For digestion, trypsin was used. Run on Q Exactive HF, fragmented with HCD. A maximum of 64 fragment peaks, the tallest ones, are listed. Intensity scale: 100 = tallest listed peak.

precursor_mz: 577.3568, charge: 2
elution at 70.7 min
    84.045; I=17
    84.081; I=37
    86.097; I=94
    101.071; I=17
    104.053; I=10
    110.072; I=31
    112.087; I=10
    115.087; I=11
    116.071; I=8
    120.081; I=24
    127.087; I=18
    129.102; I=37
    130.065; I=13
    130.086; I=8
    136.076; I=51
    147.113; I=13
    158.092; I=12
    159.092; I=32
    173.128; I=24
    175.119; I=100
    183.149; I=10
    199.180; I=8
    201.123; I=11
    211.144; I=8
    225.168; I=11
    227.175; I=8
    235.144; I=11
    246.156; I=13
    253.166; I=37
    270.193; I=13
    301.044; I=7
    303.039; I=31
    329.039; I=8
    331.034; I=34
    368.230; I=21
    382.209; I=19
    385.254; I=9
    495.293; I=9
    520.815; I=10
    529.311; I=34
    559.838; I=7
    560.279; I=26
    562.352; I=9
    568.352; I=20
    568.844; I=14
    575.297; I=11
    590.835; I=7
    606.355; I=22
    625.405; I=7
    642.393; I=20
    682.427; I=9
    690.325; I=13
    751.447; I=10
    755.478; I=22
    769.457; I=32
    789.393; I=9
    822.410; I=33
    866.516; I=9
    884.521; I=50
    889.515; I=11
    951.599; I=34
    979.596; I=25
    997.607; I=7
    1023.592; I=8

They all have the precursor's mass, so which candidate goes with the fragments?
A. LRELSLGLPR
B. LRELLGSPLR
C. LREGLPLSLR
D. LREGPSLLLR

Candidate B, LRELLGSPLR. Matches among the b and y ions: 9 for A, 13 for B, 7 for C and 7 for D.

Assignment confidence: almost certain, 99%
Matched peaks: Imm-E-H2O at 84.045; Imm-L/I at 86.097; Imm-R-NH3 at 112.087; y1-NH3 at 158.092; y1 at 175.119; int. PL-CO at 183.149; int. LL-CO at 199.180; int. PL at 211.144; int. LL at 227.175; b2-NH3 at 253.166; b2 at 270.193; y3-NH3 at 368.230; b3-NH3 at 382.209; y3 at 385.254; b4-NH3 at 495.293; y9^2 at 520.815; y5 at 529.311; precursor-H2O^2 at 568.352; precursor-NH3^2 at 568.844; b5 at 625.405; y6 at 642.393; b6 at 682.427; b7-H2O at 751.447; y7 at 755.478; b7 at 769.457; b8 at 866.516; y8 at 884.521; a9 at 951.599; b9 at 979.596; y9-NH3 at 1023.592